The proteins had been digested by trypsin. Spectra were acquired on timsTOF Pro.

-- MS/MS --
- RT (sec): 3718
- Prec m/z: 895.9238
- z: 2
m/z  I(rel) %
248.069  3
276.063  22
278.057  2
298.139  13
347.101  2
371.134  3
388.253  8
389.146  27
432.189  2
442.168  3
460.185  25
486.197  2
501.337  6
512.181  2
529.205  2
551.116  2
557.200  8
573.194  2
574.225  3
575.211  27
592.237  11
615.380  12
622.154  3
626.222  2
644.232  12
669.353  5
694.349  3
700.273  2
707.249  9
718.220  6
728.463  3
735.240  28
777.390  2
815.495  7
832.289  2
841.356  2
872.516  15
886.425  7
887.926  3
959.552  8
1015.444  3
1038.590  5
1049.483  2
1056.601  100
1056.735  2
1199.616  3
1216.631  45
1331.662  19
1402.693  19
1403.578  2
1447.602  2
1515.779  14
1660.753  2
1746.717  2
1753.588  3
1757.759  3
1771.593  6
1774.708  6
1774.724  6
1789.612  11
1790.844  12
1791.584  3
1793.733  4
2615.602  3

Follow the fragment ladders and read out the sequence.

Since the precursor at m/z 895.9238 has charge 2+, its neutral mass is 1789.833 Da.

y series, C-terminal end first, starting from the mass of water plus a proton (19.018):
y? 388.253: +369.235 = a gap, not read here
y? 501.337: +113.084 = L/I
y? 615.380: +114.043 = N
y? 728.463: +113.083 = L/I
y? 815.495: +87.032 = S
y? 872.516: +57.021 = G
y? 959.552: +87.036 = S
y? 1056.601: +97.049 = P
y? 1216.631: +160.030 = C(+57.02)
y? 1331.662: +115.031 = D
y? 1402.693: +71.031 = A
y? 1515.779: +113.086 = L/I
The whole peptide (MH+) lies 275.06 above the last y ion, matching a mass that would fit C(+57.02) + D

b series, reading in from the N-terminus, initial value a proton (1.007):
b2 276.063: +275.056 = a mass that would fit C(+57.02) + D
b3 389.146: +113.083 = L/I
b4 460.185: +71.039 = A
b5 575.211: +115.026 = D
b6 735.240: +160.029 = C(+57.02)
b7 832.289: +97.049 = P
b? 1403.578: +571.289 = a gap, not read here
Mass difference, last b ion to MH+ minus H2O: 369.25 = a gap, not read here

So far the sequence reads (275.056 Da)LADC[Carbamidomethyl]PSGSLNL(369.235 Da), with masses in place of the unread parts. Mass does not tell L from I, so L stands for either.

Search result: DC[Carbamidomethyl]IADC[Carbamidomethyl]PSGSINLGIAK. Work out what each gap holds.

DC[Carbamidomethyl] weighs 275.058, for the gap of 275.056.
GIAK weighs 369.238, for the gap of 369.235.
Peptide mass: 1789.834 Da (calculated).

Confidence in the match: 99%
Peak annotations:
m/z 248.069: a2
m/z 276.063: b2
m/z 347.101: int. ADC[Carbamidomethyl]
m/z 371.134: b3-18
m/z 388.253: y4
m/z 389.146: b3
m/z 432.189: a4
m/z 460.185: b4
m/z 501.337: y5
m/z 557.200: b5-18
m/z 575.211: b5
m/z 615.380: y6
m/z 707.249: a6
m/z 728.463: y7
m/z 735.240: b6
m/z 815.495: y8
m/z 832.289: b7
m/z 872.516: y9
m/z 959.552: y10
m/z 1038.590: y11-18
m/z 1056.601: y11
m/z 1216.631: y12
m/z 1331.662: y13
m/z 1402.693: y14
m/z 1403.578: b13
m/z 1515.779: y15
m/z 1790.844: p